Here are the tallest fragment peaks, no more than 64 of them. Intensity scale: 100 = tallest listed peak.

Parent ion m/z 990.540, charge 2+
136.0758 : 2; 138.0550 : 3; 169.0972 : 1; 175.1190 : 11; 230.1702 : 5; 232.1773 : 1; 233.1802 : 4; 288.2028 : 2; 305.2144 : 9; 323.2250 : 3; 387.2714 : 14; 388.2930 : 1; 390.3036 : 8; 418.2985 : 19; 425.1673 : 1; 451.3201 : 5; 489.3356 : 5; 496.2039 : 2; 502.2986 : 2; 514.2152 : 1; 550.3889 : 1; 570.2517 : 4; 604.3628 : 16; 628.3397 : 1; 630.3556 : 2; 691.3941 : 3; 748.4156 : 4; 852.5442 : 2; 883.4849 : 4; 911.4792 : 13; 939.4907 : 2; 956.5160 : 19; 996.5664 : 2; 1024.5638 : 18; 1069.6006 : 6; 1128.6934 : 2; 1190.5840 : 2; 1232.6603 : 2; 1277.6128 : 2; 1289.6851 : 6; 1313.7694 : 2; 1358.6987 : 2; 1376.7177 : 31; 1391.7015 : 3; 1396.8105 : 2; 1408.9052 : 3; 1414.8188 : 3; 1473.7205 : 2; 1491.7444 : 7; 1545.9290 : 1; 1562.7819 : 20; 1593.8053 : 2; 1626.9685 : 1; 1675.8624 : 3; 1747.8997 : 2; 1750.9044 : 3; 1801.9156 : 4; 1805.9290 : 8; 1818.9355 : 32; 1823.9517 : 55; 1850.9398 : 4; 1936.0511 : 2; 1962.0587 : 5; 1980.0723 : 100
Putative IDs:
1. (+304.21)-IADSGYLPTQQDVLR (99%)
Calculated monoisotopic mass: 1979.0648 Da; Share of listed intensity explained: 67%; Organism: Python bivittatus; Observed mass: 1979.065 Da
Ion assignments:
1980.0723 → parent
1376.7177 → y12
1562.7819 → y14
956.5160 → y8
418.2985 → b1
1024.5638 → b7
604.3628 → b3
387.2714 → y3
911.4792 → b6
175.1190 → y1
305.2144 → whole tag
390.3036 → a1
1491.7444 → y13
1289.6851 → y11
1069.6006 → y9
489.3356 → b2
570.2517 → internal-PTQQD
883.4849 → a6
748.4156 → b5
691.3941 → b4
1675.8624 → b13-NH3
939.4907 → y8-NH3
1593.8053 → b12
996.5664 → a7
1232.6603 → y10
502.2986 → y4
630.3556 → y5
288.2028 → y2
136.0758 → imm Y
1473.7205 → y13-H2O
1358.6987 → y12-H2O

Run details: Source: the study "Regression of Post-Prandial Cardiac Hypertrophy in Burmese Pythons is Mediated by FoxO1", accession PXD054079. organism=Python bivittatus. Sample conditions: material: heart ventricle tissue; mixed: pooled feeding timepoints (TMT multiplex). Enzymatic digestion was performed using trypsin. Source instrument: Q Exactive HF-X. Processing: isotope clusters collapsed and converted to charge 1; other peaks left as measured.